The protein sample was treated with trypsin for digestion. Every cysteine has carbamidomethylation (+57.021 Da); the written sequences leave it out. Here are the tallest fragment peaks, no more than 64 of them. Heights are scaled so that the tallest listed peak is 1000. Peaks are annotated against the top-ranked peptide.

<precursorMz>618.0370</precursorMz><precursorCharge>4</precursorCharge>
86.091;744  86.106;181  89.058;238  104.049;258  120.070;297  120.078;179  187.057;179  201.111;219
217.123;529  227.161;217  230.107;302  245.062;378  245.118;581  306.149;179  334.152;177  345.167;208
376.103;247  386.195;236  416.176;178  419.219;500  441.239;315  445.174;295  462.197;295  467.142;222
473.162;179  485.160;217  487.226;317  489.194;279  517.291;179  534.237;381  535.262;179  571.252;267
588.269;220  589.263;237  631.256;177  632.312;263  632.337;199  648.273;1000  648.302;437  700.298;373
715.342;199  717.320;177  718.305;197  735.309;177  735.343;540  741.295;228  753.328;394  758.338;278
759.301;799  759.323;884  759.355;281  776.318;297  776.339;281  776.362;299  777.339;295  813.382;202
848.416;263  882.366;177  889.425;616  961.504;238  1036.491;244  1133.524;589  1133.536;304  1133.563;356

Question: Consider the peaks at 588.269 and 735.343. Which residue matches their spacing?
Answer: The spacing comes out at 147.074. That corresponds to phenylalanine (F), residue mass 147.068.

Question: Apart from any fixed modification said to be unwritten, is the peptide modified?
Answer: No, none.

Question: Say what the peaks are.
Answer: 759.323 (y7-NH3+) | 889.425 (y8+) | 735.343 (b6+) | 419.219 (y4+) | 648.302 (y6+) | 534.237 (y5+) | 1133.563 (y10+) | 776.362 (y7+) | 489.194 (int(LMDE)) | 758.338 (y7-H2O+) | 571.252 (b5-NH3+) | 848.416 (b7+) | 104.049 (immonium M) | 1036.491 (y9+) | 961.504 (b8+) | 588.269 (b5+) | 201.111 (y4-H2O++) | 345.167 (y3-NH3+) | 718.305 (b6-NH3+) | 120.078 (immonium F) | 473.162 (int(MDEP)) | 631.256 (y6-NH3+) | 717.320 (b6-H2O+)

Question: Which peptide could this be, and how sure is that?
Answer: ATTQWFILMDEPFIQNDGSQK
Probability: 99%
Other possibilities: none found

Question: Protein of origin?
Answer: Isoleucine--tRNA ligase (ileS, P56456, Helicobacter pylori), residues 412 to 432.

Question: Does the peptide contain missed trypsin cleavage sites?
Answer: There are none.